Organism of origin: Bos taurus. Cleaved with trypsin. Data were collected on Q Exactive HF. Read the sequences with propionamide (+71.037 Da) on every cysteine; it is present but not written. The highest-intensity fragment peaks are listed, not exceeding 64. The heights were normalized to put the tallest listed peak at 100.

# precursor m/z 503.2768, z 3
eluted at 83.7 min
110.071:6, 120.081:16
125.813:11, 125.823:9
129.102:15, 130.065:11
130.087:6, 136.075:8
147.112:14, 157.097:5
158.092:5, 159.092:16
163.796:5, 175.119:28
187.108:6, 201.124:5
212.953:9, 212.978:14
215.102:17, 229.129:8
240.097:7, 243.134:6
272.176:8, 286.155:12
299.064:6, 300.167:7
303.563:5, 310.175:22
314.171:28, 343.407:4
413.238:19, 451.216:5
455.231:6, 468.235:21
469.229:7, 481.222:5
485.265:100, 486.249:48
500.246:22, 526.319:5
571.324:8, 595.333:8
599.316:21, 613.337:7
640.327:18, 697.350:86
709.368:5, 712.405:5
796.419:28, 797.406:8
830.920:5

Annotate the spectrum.
y1-H2O 129.102, y1-NH3 130.087, immonium Y 136.075, y1 147.112, immonium W 159.092, a2 187.108, b2 215.102, y2 310.175, b3 314.171, b4 413.238, int. DVVW 500.246, a5 571.324, b5 599.316, y6 640.327, y7 697.350, b6 712.405, y8 796.419

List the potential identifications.
VDVVWIVGGSSVYK
ID confidence: 99%